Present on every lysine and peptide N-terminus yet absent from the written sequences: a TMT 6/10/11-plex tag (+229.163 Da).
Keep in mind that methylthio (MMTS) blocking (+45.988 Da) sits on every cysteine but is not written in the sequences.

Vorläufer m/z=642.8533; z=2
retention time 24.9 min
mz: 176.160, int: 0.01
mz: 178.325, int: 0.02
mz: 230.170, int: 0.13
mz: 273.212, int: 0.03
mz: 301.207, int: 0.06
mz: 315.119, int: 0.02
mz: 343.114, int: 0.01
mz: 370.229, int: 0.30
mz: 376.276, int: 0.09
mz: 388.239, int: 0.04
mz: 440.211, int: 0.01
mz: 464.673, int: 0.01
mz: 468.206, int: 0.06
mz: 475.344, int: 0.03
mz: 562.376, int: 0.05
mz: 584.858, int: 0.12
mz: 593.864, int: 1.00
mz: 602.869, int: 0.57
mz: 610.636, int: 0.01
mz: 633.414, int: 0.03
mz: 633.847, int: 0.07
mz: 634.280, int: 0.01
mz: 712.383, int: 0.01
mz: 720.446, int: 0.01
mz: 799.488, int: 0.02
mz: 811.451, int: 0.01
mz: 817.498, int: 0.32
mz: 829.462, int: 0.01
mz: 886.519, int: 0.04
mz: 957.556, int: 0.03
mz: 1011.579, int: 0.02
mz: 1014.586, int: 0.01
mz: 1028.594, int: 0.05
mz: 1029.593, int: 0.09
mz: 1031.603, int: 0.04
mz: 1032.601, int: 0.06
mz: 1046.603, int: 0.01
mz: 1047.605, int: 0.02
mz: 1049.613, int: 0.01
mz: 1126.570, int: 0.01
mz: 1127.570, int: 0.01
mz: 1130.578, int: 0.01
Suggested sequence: AS(ph)PSASVK
ID confidence: 0.99
Alternatives: -
Modifications: phosphorylation on S2 | Molecular formula: C47[13C]8H96N11[15N]2O19P | Intensity explained: 66% | Precursor neutral mass: 1283.692 Da
Peaks accounted for:
cleaved tag 230.170
a1 273.212
b1 301.207
b2-H3PO4 370.229
y1 376.276
a2 440.211
b2 468.206
y2 475.344
y3 562.376
p-H3PO4++ 593.864
y4 633.414
p-H2O++ 633.847
b4-H2O 634.280
b6-H3PO4 712.383
y5 720.446
y6-H2O 799.488
b7-H3PO4 811.451
y6 817.498
y7-H3PO4 886.519

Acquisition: Sampled organism(s): Mus musculus. The sample: strain: C57BL/6J; material: quadriceps muscle; extract: TiO2 phosphopeptide enrichment (acetyl-lysine flow-through); sex: male; mixed groups: young, aged, aged + Corylin, pooled reference. Proteins were proteolysed with trypsin. Analysis was carried out on Orbitrap Fusion Lumos.